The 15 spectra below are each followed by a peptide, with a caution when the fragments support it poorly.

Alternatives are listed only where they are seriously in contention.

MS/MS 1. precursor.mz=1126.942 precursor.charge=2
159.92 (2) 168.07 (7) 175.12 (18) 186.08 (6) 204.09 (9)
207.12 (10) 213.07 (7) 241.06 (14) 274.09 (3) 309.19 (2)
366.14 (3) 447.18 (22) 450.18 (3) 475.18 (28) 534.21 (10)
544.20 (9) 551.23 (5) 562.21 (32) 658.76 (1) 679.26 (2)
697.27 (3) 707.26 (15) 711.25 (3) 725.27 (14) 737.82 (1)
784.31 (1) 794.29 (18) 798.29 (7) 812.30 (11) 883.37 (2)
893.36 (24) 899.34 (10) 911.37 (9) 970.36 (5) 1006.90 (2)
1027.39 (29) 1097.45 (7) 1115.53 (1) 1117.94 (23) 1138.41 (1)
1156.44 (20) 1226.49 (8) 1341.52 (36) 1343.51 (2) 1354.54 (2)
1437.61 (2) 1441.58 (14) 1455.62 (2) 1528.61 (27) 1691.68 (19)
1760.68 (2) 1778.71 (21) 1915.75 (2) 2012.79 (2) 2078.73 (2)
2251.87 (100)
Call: C(pyrocam)PPHSYSVWEGATSC(cam)TC(cam)DR [0.75]
Ion assignments: 175.12 y(1)+, 213.07 a(2)+, 241.06 b(2)+, 447.18 a(4)+, 450.18 y(3)+, 475.18 b(4)+, 534.21 a(5)+, 544.20 b(5)-H2O+, 551.23 y(4)+, 562.21 b(5)+, 697.27 a(6)+, 707.26 b(6)-H2O+, 711.25 y(5)+, 725.27 b(6)+, 784.31 a(7)+, 794.29 b(7)-H2O+, 798.29 y(6)+, 812.30 b(7)+, 883.37 a(8)+, 893.36 b(8)-H2O+, 899.34 y(7)+, 911.37 b(8)+, 970.36 y(8)+, 1027.39 y(9)+, 1097.45 b(9)+, 1117.94 parent-H2O++, 1156.44 y(10)+, 1226.49 b(10)+, 1354.54 b(12)+, 1441.58 y(12)+, 1528.61 y(13)+, 1691.68 y(14)+, 1778.71 y(15)+

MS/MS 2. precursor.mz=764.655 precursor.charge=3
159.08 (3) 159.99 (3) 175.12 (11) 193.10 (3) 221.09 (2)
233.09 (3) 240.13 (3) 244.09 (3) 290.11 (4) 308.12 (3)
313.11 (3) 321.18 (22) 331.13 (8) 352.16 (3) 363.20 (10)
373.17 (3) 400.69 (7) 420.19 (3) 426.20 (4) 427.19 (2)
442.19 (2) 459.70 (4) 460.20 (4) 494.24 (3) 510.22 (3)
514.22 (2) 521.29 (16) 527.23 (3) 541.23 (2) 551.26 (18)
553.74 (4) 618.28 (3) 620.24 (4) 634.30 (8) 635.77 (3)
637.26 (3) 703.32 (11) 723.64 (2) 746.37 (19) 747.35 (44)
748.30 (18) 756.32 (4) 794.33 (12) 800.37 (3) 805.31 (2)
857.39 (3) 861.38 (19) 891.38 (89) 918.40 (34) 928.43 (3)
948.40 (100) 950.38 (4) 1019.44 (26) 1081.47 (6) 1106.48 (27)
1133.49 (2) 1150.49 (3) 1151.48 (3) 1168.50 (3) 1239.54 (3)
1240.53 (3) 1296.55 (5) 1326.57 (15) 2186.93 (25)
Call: not identified

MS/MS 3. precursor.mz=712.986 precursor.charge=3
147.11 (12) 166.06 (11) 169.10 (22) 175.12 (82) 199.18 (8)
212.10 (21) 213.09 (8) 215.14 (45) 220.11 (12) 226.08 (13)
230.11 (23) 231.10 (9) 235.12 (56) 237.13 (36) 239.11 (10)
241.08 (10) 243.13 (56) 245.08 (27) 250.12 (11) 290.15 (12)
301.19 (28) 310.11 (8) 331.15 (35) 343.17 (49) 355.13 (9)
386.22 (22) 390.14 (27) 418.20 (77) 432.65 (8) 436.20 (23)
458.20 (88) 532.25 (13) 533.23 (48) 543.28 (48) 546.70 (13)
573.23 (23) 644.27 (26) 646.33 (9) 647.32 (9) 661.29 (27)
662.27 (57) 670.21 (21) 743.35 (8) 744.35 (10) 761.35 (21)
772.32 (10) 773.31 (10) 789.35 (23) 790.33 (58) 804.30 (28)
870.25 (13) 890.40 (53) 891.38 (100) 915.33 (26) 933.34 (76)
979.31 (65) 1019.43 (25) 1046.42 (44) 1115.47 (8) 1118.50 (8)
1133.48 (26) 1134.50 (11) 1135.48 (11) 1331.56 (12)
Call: unidentified

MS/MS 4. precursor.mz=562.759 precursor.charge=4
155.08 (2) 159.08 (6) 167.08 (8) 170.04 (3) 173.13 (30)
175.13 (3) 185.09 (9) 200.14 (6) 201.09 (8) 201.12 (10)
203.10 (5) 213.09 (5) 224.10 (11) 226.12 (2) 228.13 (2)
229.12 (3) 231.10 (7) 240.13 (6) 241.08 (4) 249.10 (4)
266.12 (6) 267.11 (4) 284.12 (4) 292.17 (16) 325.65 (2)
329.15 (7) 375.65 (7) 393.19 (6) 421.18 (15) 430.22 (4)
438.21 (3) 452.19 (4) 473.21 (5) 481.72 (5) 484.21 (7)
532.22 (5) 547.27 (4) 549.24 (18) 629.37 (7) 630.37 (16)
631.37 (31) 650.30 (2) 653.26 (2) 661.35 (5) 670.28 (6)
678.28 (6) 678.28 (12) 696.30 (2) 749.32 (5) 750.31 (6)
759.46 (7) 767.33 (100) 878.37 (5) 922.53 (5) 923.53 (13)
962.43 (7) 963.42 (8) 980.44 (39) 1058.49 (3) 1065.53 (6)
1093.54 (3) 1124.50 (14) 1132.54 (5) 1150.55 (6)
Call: EKVHENENIGTTEPGEHQEA [0.90]
Ion assignments: 155.08 int PG, 159.08 int GT, 185.09 int TT-H2O, 200.14 int NI-CO, 201.09 y(2)-H2O+, 203.10 int TT, 213.09 int TE-H2O, 228.13 int NI, 231.10 int TE, 240.13 b(2)-H2O+, 249.10 int HE-H2O, 266.12 int HQ, 267.11 int HE, 284.12 int EPG, 329.15 y(3)-H2O+, 375.65 y(7)-NH3++, 421.18 int PGEH, 452.19 int GEHQ, 481.72 b(8)-H2O++, 484.21 y(4)+, 547.27 b(9)++, 549.24 int PGEHQ, 653.26 y(6)-NH3+, 670.28 y(6)+, 678.28 int PGEHQE, 749.32 y(7)-H2O+, 750.31 y(7)-NH3+, 767.33 y(7)+, 878.37 y(8)-H2O+, 962.43 b(8)-H2O+, 963.42 b(8)-NH3+, 980.44 b(8)+, 1065.53 a(9)+, 1093.54 b(9)+, 1132.54 b(10)-H2O+, 1150.55 b(10)+

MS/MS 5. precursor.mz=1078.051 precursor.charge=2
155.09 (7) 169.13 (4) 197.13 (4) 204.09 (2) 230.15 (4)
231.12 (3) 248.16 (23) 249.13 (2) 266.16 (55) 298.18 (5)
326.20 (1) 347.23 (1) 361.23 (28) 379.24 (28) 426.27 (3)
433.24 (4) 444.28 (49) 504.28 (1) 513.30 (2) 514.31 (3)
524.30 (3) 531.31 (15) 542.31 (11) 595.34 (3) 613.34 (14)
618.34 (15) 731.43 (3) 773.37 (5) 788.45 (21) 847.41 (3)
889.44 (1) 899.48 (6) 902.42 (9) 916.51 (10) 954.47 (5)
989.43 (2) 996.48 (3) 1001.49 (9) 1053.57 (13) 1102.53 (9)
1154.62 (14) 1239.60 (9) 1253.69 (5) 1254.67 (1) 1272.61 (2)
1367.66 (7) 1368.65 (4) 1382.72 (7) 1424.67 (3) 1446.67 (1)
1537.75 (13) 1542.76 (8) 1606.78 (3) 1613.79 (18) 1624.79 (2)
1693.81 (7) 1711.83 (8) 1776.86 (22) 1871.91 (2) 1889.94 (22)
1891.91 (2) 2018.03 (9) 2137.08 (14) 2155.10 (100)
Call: not identified

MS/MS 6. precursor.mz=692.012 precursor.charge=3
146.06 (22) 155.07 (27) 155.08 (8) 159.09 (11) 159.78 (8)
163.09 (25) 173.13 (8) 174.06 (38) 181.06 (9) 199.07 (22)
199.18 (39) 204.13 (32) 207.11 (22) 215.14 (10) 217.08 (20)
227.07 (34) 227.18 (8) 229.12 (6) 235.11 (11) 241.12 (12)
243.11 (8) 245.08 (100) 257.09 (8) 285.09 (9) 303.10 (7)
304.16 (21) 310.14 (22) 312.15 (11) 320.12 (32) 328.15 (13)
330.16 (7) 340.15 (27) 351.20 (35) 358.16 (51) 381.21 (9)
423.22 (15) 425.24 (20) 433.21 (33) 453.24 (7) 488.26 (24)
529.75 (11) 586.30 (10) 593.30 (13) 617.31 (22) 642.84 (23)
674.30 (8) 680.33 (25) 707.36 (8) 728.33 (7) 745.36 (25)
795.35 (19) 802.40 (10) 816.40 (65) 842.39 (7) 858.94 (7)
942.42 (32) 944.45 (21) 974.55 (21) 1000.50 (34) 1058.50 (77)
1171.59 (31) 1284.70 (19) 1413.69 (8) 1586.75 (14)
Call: EDLIW(kyn)ELLNQAQEHFGK [0.90]
Ion assignments: 159.09 imm. W, 199.18 int LI-CO, 204.13 y(2)+, 217.08 a(2)+, 227.07 b(2)-H2O+, 227.18 int LI, 229.12 int DL, 243.11 int NQ, 245.08 b(2)+, 304.16 int IW(kyn), 320.12 int W(kyn)E, 330.16 a(3)+, 340.15 b(3)-H2O+, 351.20 y(3)+, 358.16 b(3)+, 433.21 int IW(kyn)E, 453.24 b(4)-H2O+, 488.26 y(4)+, 529.75 y(9)++, 586.30 y(10)++, 617.31 y(5)+, 642.84 y(11)++, 707.36 y(12)++, 728.33 y(6)-NH3+, 745.36 y(6)+, 802.40 y(13)++, 816.40 y(7)+, 858.94 y(14)++, 944.45 y(8)+, 1058.50 y(9)+, 1171.59 y(10)+, 1413.69 y(12)+, 1586.75 b(13)+

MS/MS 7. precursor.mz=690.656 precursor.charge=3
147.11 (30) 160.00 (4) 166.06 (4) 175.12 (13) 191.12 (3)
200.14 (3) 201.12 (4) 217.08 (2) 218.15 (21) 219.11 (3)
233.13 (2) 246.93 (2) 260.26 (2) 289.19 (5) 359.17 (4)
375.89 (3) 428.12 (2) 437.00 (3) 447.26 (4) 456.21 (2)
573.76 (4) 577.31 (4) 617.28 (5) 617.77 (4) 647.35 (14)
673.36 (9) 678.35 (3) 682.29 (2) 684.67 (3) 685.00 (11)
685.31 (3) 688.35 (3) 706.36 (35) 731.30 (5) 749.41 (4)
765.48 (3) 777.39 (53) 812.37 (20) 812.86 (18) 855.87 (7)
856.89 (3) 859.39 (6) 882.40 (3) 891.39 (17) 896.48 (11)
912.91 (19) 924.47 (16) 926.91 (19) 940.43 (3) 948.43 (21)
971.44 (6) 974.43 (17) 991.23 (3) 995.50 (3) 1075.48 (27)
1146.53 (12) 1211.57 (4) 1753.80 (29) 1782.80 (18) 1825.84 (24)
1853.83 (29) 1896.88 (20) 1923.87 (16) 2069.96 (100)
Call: RLYGSEAFATDFQDSAAAK plus a sodium ion in place of a proton (+21.982 Da), site not determined [0.90]
Ion assignments: 147.11 y(1)+, 191.12 int AF-CO, 200.14 y(2)-H2O+, 201.12 y(2)-NH3+, 217.08 int SE, 218.15 y(2)+, 219.11 int AF, 289.19 y(3)+, 447.26 y(5)+, 573.76 y(11)++, 577.31 b(5)+, 678.35 a(6)+, 684.67 parent-H2O+++, 688.35 b(6)-H2O+, 706.36 b(6)+, 777.39 b(7)+, 812.37 b(14)++, 855.87 b(15)++, 859.39 y(8)+, 882.40 b(16)-H2O++, 891.39 b(16)++, 924.47 b(8)+, 926.91 b(17)++, 948.43 y(18)-H2O++, 974.43 y(9)+, 995.50 b(9)+, 1075.48 y(10)+, 1211.57 b(11)+, 1923.87 b(18)+, 2069.96 parent+

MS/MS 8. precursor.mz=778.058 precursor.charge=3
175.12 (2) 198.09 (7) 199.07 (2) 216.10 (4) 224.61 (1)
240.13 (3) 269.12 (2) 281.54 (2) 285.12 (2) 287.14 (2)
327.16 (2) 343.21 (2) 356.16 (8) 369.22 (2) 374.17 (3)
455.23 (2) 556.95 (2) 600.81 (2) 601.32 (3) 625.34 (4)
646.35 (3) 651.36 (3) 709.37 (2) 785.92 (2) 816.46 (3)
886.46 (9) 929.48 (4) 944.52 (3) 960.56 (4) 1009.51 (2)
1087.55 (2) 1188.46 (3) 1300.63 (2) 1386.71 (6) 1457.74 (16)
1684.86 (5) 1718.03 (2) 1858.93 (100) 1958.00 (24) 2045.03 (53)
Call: no reliable match

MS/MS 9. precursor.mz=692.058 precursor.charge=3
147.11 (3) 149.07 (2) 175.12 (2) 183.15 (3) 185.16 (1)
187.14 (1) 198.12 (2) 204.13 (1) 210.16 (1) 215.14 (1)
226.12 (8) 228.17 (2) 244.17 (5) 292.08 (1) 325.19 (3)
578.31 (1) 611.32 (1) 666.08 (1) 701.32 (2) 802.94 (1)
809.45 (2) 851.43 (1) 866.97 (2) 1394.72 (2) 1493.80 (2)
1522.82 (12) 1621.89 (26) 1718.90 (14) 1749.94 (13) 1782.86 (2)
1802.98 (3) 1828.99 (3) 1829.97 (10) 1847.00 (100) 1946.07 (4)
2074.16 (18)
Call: KVPQVSTPTLVEVSRNLGK and a sodium ion in place of a proton (+21.982 Da), position not fixed by the fragments [0.40]
Ion assignments: 147.11 y(1)+, 187.14 int TL-CO, 198.12 int PQ-CO, 204.13 y(2)+, 210.16 b(2)-H2O+, 215.14 int TL, 226.12 int PQ, 228.17 b(2)+, 325.19 int VPQ, 802.94 y(15)-NH3++, 866.97 y(16)-NH3++, 1522.82 y(14)+, 1621.89 y(15)+, 1749.94 y(16)+, 1828.99 y(17)-H2O+, 1829.97 y(17)-NH3+, 1847.00 y(17)+, 1946.07 y(18)+, 2074.16 parent+

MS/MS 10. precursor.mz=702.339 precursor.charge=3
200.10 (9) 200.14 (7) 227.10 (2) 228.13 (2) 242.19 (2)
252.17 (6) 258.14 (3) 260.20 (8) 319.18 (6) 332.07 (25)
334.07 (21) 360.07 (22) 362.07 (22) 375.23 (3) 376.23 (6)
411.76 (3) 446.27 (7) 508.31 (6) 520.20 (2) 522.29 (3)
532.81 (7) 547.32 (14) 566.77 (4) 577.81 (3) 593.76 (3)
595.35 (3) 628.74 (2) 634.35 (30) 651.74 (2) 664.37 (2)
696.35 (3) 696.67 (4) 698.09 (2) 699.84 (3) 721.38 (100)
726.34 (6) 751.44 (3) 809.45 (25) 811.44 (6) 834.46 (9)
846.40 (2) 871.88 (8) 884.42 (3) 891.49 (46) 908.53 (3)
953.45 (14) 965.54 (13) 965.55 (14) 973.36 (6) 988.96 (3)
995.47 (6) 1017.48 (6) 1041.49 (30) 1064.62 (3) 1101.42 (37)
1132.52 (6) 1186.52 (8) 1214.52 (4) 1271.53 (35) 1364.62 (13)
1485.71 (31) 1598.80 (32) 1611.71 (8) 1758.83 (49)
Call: AGAFC(cam)LSEDAGLGISSTASLR and a sodium ion in place of a proton (+21.982 Da), position not fixed by the fragments [0.90]
Ion assignments: 200.10 b(3)+, 228.13 int GLG, 258.14 int GIS, 375.23 y(3)+, 446.27 y(4)+, 522.29 y(11)-H2O++, 547.32 y(5)+, 634.35 y(6)+, 696.67 parent-NH3+++, 699.84 y(14)++, 721.38 y(7)+, 834.46 y(8)+, 891.49 y(9)+, 953.45 y(18)++, 973.36 b(9)+, 988.96 y(19)++, 1017.48 y(20)++, 1101.42 b(11)+, 1214.52 b(12)+, 1271.53 b(13)+, 1485.71 y(15)+, 1598.80 y(16)+, 1758.83 y(17)+

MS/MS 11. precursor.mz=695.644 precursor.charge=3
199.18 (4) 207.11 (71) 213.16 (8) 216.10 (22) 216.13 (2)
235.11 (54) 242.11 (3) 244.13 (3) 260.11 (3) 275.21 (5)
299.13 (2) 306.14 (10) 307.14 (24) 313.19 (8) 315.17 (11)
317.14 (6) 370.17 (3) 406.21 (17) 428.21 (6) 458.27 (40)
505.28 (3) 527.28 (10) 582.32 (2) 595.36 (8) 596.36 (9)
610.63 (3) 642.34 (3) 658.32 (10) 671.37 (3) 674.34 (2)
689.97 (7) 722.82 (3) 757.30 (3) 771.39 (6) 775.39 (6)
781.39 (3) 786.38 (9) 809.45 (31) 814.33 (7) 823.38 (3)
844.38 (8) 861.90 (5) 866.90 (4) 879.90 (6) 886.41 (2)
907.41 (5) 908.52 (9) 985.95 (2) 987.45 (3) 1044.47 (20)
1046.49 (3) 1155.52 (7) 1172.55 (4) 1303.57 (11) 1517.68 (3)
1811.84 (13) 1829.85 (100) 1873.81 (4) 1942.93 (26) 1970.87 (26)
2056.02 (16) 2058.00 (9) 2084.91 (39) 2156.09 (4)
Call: NPDADKGPWC(cam)FTTDPSVR and a sodium ion in place of a proton (+21.982 Da), position not fixed by the fragments [0.40]
Ion assignments: 299.13 a(3)+, 458.27 y(4)+, 674.34 y(6)+, 689.97 parent-NH3+++, 775.39 y(7)+, 814.33 b(14)++, 844.38 y(14)++, 879.90 y(15)++, 985.95 y(17)++, 1873.81 y(16)+, 1970.87 y(17)+, 2084.91 parent+

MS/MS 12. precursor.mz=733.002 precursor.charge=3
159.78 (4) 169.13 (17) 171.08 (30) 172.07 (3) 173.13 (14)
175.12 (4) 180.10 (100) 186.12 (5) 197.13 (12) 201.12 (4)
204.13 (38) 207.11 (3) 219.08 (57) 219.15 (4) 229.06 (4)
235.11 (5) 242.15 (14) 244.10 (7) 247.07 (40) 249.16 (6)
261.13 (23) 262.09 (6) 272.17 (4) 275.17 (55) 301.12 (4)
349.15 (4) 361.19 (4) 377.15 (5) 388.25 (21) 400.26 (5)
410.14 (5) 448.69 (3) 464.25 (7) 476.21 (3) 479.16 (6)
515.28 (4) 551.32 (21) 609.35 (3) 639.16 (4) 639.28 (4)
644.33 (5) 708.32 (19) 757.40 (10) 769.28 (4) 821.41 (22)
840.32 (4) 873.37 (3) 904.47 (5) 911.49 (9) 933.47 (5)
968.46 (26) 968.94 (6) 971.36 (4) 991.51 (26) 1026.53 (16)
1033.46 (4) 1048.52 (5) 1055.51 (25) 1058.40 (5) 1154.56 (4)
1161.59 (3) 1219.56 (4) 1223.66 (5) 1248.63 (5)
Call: IM(ox)NGEADAMSLDGGFVYIAGK and a sodium ion in place of a proton (+21.982 Da), position not fixed by the fragments [0.90]
Ion assignments: 186.12 y(2)-H2O+, 197.13 b(2)-CH4SO+, 204.13 y(2)+, 242.15 int IAG, 261.13 b(2)+, 275.17 y(3)+, 361.19 int GGFV, 377.15 int DGGF, 388.25 y(4)+, 551.32 y(5)+, 769.28 b(7)+, 840.32 b(8)+, 911.49 y(9)+, 968.94 y(19)++, 971.36 b(9)+, 1026.53 y(10)+, 1033.46 y(20)-H2O++, 1058.40 b(10)+

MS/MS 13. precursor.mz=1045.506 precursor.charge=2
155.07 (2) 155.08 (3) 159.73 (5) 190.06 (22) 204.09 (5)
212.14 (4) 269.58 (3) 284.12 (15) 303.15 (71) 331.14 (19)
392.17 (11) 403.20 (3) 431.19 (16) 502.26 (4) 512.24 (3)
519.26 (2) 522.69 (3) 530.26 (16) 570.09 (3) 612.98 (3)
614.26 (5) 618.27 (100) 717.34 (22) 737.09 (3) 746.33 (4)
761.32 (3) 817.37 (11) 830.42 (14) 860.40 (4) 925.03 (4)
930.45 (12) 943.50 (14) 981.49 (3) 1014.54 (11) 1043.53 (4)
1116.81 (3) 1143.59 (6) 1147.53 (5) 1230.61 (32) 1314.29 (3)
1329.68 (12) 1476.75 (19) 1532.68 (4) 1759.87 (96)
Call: (cam)-C(cam)LPGEFVSEALLVPEGC(cam)R [0.75]
Ion assignments: 155.08 int PG, 190.06 a(1)+, 284.12 int PGE, 303.15 a(2)+, 331.14 b(2)+, 392.17 y(3)+, 431.19 int PGEF, 530.26 int PGEFV, 614.26 b(5)+, 618.27 y(5)+, 717.34 y(6)+, 761.32 b(6)+, 830.42 y(7)+, 860.40 b(7)+, 943.50 y(8)+, 1014.54 y(9)+, 1143.59 y(10)+, 1230.61 y(11)+, 1329.68 y(12)+, 1476.75 y(13)+, 1759.87 y(16)+

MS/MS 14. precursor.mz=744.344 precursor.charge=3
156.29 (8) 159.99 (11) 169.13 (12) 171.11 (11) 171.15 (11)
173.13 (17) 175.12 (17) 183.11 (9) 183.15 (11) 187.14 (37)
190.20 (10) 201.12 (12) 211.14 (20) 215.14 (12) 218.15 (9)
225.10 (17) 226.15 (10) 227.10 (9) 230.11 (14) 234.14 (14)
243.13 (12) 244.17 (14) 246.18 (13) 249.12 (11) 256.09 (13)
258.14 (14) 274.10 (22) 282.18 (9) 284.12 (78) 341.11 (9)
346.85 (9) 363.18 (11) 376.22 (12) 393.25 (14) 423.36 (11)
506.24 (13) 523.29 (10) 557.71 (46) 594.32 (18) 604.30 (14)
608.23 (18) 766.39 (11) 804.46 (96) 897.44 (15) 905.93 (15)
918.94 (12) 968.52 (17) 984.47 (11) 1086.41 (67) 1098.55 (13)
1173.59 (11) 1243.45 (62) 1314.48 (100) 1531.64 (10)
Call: GDTFSC(cam)MVGHEALPLAFTQK and a sodium ion in place of a proton (+21.982 Da), position not fixed by the fragments [0.40]
Ion assignments: 256.09 b(3)-H2O+, 258.14 y(2)-NH3+, 274.10 b(3)+, 282.18 int ALP, 376.22 y(3)+, 523.29 y(4)+, 594.32 y(5)+, 804.46 y(7)+, 905.93 y(16)++, 1243.45 b(11)+, 1314.48 b(12)+

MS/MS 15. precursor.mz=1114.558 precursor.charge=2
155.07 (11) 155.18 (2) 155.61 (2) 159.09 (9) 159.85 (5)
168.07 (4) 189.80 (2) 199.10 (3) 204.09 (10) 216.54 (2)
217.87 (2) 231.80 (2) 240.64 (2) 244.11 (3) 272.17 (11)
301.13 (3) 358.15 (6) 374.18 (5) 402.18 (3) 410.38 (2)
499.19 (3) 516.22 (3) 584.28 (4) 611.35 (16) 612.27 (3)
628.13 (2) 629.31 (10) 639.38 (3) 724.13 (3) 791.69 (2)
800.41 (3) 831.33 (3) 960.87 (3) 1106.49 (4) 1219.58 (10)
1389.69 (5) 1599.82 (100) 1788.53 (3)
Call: SAGWNIPIGLLYC(cam)D(cam)LPEPR [0.40]
Ion assignments: 159.09 imm. W, 244.11 int GW, 272.17 y(2)+, 301.13 int WN, 358.15 int GWN, 374.18 a(4)+, 402.18 b(4)+, 499.19 b(5)-NH3+, 516.22 b(5)+, 611.35 y(5)+, 612.27 b(6)-NH3+, 629.31 b(6)+, 800.41 y(13)++, 1106.49 y(8)+, 1219.58 y(9)+, 1389.69 y(11)+, 1599.82 y(13)+

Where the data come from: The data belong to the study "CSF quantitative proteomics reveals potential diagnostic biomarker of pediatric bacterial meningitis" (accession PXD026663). The sample comes from Homo sapiens. Digest: trypsin. Mass spectrometer used: Q Exactive. Fragment peaks have been charge-reduced to 1+ wherever their charge could be determined.